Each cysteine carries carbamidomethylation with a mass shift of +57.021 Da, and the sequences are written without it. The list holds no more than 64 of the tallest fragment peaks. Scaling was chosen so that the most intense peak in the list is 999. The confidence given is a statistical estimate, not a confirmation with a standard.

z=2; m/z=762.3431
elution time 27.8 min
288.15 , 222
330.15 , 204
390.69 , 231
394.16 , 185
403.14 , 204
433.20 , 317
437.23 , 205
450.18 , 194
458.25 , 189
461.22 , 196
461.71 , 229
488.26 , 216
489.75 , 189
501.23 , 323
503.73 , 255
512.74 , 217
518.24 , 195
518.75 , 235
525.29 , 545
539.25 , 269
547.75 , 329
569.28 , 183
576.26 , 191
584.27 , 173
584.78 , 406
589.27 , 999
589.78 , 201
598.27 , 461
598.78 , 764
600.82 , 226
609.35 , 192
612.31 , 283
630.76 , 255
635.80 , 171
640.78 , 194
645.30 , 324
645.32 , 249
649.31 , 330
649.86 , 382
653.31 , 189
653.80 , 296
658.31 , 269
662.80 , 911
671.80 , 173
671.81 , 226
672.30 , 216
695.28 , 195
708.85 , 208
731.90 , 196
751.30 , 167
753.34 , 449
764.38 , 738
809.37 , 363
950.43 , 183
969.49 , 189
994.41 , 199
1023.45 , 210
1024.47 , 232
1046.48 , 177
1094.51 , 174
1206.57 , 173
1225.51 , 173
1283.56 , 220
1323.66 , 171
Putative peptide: HIQEHYGGTATFY (firm, 98%)
Modifications: none; Molecular formula: C70H94N18O21; Calculated mass: 1522.6841 Da; Mass error: -8.2 ppm; Matched intensity: 30%; Bond coverage: 7 of 12; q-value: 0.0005; Measured neutral mass: 1522.672 Da; Order not shown by the fragments: H1-H5, Y6-G7
Interpreted peaks:
m/z 501.23: y4
m/z 645.30: b5
m/z 433.20: b7++
m/z 461.71: b8++
m/z 1023.45: b9
m/z 1094.51: b10
m/z 547.75: b10++
m/z 598.27: b11++
m/z 671.81: b12++
m/z 584.27: y5-H2O
m/z 503.73: b9-NH3++
m/z 589.27: b11-H2O++
m/z 662.80: b12-H2O++
m/z 753.34: precursor-H2O++

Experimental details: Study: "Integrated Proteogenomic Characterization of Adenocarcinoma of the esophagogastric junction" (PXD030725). The sample analysed here came from Homo sapiens. Sample conditions: material: esophagogastric junction tissue. Digestion was done with trypsin. Instrument of acquisition: autoflex.